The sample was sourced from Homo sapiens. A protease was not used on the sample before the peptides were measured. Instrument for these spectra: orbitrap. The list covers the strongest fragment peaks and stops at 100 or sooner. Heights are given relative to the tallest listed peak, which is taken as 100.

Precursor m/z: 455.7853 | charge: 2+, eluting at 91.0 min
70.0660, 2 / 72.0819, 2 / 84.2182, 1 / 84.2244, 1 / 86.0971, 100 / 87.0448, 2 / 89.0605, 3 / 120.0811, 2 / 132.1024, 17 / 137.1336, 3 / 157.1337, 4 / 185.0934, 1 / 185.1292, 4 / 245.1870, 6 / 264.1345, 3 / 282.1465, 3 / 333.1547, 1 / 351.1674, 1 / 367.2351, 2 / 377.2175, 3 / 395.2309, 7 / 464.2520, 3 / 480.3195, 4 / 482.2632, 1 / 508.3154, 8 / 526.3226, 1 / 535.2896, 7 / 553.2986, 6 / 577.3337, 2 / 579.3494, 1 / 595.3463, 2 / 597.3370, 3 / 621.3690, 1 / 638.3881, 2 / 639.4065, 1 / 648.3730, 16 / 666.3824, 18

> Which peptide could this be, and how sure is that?
1. SPLPVTALL (highly likely, 85%)
2. SPPLVTALL (less likely, 5%)

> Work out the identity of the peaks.
132.10 y1, 245.19 y2, 185.09 b2, 395.23 b4, 595.35 b6, 666.38 b7, 377.22 b4-18, 577.33 b6-18, 648.37 b7-18, 367.24 a4, 638.39 a7, 157.13 AL-28 internal, 185.13 AL internal, 508.32 PLPVT internal, 579.35 PLPVTA internal, 70.07 imm(P), 72.08 imm(V), 86.10 imm(L/I)

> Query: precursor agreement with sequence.
Theoretical m/z = 455.7840, thus error = +2.8 ppm.